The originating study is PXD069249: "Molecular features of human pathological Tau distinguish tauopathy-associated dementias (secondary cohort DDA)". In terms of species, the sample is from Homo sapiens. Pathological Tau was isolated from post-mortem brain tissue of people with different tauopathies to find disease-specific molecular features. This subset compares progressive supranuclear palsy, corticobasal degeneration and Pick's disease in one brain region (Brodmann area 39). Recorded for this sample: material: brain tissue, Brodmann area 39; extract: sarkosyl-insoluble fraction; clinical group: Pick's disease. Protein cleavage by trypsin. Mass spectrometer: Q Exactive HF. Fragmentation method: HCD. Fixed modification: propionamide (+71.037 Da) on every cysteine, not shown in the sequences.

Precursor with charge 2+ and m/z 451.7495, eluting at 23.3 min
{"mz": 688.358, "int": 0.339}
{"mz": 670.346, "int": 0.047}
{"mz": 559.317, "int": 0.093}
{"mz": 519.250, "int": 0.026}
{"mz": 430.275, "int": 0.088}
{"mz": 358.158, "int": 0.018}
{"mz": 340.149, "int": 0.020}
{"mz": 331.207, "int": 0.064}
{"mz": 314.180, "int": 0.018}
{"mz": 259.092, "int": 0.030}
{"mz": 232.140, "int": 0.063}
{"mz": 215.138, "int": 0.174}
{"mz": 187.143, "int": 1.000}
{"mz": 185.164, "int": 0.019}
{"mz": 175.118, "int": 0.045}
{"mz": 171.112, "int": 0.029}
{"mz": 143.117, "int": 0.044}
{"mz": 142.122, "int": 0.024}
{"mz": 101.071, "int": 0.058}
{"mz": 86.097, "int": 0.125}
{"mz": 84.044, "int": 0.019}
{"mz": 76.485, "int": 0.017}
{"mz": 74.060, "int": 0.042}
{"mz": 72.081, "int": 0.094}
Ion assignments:
y1: 175.118
y2: 232.140
y3: 331.207
y4: 430.275
y5: 559.317
y6: 688.358
b2: 215.138
y3-NH3: 314.180
y6-H2O: 670.346
a1: 74.060
a2: 187.143
internal-EE: 259.092
internal-EEV-H2O: 340.149
internal-EEV: 358.158
immonium V: 72.081
immonium E-H2O: 84.044
immonium L/I: 86.097
ID: TIEEVVGR (confidence 0.99)
Modifications: none | Molecular formula: C38H67N11O14 | Monoisotopic mass: 901.4869 Da | Mass error: -2.7 ppm | Explained intensity: 91% | Cleavages seen: 6 of 7 | Protein match: Aldehyde dehydrogenase, mitochondrial (ALDH2, P05091) | Neutral mass: 901.484 Da | Order not fixed by the main ion series: T1-I2